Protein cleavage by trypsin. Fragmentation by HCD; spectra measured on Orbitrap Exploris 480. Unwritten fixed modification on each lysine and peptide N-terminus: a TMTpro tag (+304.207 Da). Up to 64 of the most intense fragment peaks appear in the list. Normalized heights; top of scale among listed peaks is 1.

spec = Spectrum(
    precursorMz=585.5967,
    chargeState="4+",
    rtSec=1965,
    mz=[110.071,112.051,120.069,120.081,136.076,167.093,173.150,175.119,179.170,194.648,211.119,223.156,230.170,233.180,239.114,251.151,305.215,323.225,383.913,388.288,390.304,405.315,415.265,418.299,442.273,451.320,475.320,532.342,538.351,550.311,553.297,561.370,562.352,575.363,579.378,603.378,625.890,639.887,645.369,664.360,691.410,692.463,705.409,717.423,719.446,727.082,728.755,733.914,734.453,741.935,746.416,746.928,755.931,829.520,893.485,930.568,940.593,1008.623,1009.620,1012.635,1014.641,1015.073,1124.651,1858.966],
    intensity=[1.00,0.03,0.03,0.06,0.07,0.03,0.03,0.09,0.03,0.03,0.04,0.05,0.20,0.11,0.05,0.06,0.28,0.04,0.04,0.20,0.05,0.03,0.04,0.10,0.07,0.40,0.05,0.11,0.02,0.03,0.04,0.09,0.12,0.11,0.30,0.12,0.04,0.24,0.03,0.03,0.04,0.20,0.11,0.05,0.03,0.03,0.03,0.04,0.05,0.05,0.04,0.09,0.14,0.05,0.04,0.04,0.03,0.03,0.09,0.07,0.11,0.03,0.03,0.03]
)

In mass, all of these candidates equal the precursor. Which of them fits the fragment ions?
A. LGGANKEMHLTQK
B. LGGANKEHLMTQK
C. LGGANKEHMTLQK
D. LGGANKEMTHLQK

It's D: LGGANKEMTHLQK. b and y ions that find a matching peak: 11 for A, 9 for B, 10 for C and 15 for D.

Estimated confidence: secure, 99%
Identified fragments:
451.32,y1
579.38,y2
692.46,y3
829.52,y4
415.27,y4^2
930.57,y5
418.30,b1
475.32,b2
532.34,b3
603.38,b4
717.42,b5
575.36,b6^2
639.89,b7^2
705.41,b8^2
755.93,b9^2
561.37,y2-H2O
562.35,y2-NH3
746.93,b9-H2O^2
390.30,a1
211.12,internal-TH-CO
223.16,internal-HL-CO
239.11,internal-TH
251.15,internal-HL
110.07,Imm-H
305.22,whole tag